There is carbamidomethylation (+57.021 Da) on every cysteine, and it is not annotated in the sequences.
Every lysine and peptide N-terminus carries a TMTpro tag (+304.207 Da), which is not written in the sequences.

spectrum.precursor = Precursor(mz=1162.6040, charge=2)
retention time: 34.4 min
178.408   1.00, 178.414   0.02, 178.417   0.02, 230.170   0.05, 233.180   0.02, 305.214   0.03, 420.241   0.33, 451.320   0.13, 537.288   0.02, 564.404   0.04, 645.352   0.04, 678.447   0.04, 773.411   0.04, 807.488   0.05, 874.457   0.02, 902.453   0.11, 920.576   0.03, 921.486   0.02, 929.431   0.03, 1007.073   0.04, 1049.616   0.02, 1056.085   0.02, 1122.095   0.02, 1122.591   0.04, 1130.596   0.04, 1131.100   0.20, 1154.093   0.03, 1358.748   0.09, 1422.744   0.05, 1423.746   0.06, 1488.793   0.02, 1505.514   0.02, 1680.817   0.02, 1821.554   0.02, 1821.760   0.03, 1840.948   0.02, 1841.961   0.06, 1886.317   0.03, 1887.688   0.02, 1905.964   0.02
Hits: {"DPQQEPM[Oxidation]EEIENLK": "almost certain, 99%"}
Modifications: oxidation on M7 | Molecular formula: C87[13C]14H164N20[15N]4O35S | Calculated monoisotopic mass: 2323.1863 Da | Precursor error: +3.1 ppm | Share of listed intensity explained: 40% | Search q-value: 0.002 | Protein: Pericentriolar material 1 protein (PCM1, Q15154) | Residues: 264-277 | Species: Homo sapiens
Ions assigned: 305.214 = whole tag | 420.241 = b1 | 451.320 = y1 | 564.404 = y2 | 645.352 = b3 | 678.447 = y3 | 773.411 = b4 | 807.488 = y4 | 874.457 = a5 | 902.453 = b5 | 920.576 = y5 | 1049.616 = y6 | 1130.596 = precursor-CH4SO(2+) | 1154.093 = precursor-NH3(2+) | 1358.748 = y9-CH4SO | 1422.744 = y9 | 1423.746 = y9 isotope | 1840.948 = y13-CH4SO

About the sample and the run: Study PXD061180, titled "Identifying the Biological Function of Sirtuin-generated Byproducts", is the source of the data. Sample organism: Homo sapiens. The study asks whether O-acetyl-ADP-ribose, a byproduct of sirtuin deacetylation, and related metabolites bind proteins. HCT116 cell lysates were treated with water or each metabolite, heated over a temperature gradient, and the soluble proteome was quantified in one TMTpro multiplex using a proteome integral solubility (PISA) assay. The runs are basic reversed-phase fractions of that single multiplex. The enzyme used for digestion was trypsin. Which instrument and fragmentation? Orbitrap Fusion Lumos and HCD.